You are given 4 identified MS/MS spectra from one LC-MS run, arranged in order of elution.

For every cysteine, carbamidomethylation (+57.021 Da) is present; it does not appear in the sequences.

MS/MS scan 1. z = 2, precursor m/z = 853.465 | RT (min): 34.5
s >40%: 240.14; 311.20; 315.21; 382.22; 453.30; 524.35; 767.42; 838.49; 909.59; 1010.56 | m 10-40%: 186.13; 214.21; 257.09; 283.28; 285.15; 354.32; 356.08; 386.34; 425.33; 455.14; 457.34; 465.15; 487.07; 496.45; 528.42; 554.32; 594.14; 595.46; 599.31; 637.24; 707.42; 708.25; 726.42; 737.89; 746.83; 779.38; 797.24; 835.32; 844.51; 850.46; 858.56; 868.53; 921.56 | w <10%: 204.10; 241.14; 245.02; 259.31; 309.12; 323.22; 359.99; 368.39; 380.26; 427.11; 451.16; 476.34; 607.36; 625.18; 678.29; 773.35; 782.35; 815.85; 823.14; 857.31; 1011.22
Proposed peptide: AAAPAAAATTAAPAAAAAPAK
How sure: 99%
Competing matches: -
Marked peaks: 315.21 y3, 386.34 y4, 457.34 y5, 528.42 y6, 599.31 y7, 767.42 y9, 838.49 y10, 909.59 y11, 1010.56 y12, 746.83 y18(2+), 782.35 y19(2+), 214.21 b3, 311.20 b4, 382.22 b5, 453.30 b6, 524.35 b7, 595.46 b8, 868.53 b11, 678.29 b9-H2O, 779.38 b10-H2O, 850.46 b11-H2O, 921.56 b12-H2O, 186.13 a3, 283.28 a4, 425.33 a6, 844.51 precursor-H2O(2+)

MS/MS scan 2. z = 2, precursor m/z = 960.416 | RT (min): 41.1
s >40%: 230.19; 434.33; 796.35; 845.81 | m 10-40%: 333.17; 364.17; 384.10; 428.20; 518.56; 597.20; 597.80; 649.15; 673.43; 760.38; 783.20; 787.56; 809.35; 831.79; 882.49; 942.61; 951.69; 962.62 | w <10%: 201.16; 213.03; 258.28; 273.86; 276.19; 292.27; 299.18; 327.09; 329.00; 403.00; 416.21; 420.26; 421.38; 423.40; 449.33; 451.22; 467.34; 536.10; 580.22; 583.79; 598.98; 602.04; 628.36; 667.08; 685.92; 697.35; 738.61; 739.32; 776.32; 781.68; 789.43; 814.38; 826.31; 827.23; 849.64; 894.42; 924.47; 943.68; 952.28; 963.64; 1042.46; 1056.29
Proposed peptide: KYEDICPSTHNMDVPN
How sure: 99%
Competing matches: -
Marked peaks: 230.19 y2, 329.00 y3, 826.31 y7, 292.27 b2, 421.38 b3, 536.10 b4, 649.15 b5, 809.35 b6, 673.43 b11(2+), 796.35 b13(2+), 845.81 b14(2+), 894.42 b15(2+), 213.03 y2-NH3, 951.69 precursor-H2O(2+), 827.23 y7+i

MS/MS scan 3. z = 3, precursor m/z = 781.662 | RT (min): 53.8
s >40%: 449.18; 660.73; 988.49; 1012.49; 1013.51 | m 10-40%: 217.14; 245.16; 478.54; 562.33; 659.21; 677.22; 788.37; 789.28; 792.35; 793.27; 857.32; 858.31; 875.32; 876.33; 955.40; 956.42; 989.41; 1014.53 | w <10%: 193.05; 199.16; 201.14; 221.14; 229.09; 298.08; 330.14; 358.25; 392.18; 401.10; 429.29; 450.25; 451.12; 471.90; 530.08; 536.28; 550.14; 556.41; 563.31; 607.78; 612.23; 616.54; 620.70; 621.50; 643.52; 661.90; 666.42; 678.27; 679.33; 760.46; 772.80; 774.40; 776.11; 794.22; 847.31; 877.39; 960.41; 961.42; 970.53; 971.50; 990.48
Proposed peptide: REDEEESLN(+0.98)EVGYDDIGGCR
How sure: 90%
Competing matches: -
Marked peaks: 392.18 y3, 449.18 y4, 562.33 y5, 677.22 y6, 792.35 y7, 955.40 y8, 1012.49 y9, 556.41 y10(2+), 620.70 y11(2+), 401.10 b3, 201.14 b3(2+), 659.21 b5, 788.37 b6, 875.32 b7, 988.49 b8, 666.42 b11(2+), 774.40 y7-H2O, 857.32 b7-H2O, 847.31 a7, 960.41 a8, 450.25 y4+i, 563.31 y5+i, 789.28 b6+i, 793.27 y7+i, 876.33 b7+i, 956.42 y8+i, 989.41 b8+i, 1013.51 y9+i

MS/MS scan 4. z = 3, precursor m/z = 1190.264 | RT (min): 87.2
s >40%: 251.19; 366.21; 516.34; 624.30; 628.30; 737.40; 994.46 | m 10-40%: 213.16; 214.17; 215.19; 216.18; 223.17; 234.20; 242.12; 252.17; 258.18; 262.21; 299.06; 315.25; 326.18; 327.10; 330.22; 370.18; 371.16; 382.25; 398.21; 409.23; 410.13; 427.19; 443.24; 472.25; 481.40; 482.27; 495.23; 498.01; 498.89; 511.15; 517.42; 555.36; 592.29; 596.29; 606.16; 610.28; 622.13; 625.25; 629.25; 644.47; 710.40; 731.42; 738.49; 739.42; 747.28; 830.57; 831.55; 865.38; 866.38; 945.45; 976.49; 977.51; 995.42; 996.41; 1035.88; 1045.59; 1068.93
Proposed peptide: LHDEEIQELQAQIQEQHVQIDVDVSKPDLTA
How sure: 90%
Competing matches: -
Marked peaks: 516.34 y5, 644.47 y6, 731.42 y7, 830.57 y8, 945.45 y9, 251.19 b2, 366.21 b3, 495.23 b4, 624.30 b5, 737.40 b6, 865.38 b7, 994.46 b8, 498.01 b8(2+), 1035.88 b17(2+), 976.49 b8-H2O, 223.17 a2, 596.29 a5, 517.42 y5+i, 625.25 b5+i, 738.49 b6+i, 866.38 b7+i, 977.51 b8-H2O+i, 995.42 b8+i

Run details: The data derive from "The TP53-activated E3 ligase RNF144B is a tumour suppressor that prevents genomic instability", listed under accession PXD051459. Organism: Mus musculus. Conditions of this sample: material: oncogene-expressing (E1A, HRas G12V) mouse embryonic fibroblasts; genotype: control shRNA (Renilla); medium: DMEM with 10% FBS. Protein digestion was performed with trypsin. Precursors were fragmented using HCD; instrument: Orbitrap Eclipse. Fragment tolerance: 0.5 m/z.